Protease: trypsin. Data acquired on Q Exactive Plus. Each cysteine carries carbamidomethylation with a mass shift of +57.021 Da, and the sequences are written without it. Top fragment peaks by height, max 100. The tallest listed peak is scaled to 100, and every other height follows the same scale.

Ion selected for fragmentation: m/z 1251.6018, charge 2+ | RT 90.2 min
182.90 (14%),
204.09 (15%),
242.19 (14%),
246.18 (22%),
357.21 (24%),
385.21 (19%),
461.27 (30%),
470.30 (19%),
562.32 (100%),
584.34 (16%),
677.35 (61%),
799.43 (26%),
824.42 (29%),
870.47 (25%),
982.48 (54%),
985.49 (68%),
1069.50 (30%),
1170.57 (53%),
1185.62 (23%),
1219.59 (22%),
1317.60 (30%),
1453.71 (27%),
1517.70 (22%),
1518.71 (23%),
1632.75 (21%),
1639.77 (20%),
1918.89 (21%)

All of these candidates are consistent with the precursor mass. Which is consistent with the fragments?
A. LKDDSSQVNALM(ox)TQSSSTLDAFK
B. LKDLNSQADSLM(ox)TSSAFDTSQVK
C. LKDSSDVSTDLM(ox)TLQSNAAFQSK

Select B (LKDLNSQADSLM(ox)TSSAFDTSQVK).

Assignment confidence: secure
Ion assignments: 246.18 (y2), 461.27 (y4), 562.32 (y5), 677.35 (y6), 824.42 (y7), 982.48 (y9), 1069.50 (y10), 1170.57 (y11), 1317.60 (y12), 1517.70 (y14), 1632.75 (y15), 1918.89 (y18), 242.19 (b2), 357.21 (b3), 470.30 (b4), 584.34 (b5), 799.43 (b7), 870.47 (b8), 985.49 (b9), 1185.62 (b11), 1453.71 (y14-CH4SO), 1639.77 (y16-CH4SO), 1518.71 (y14 M+1)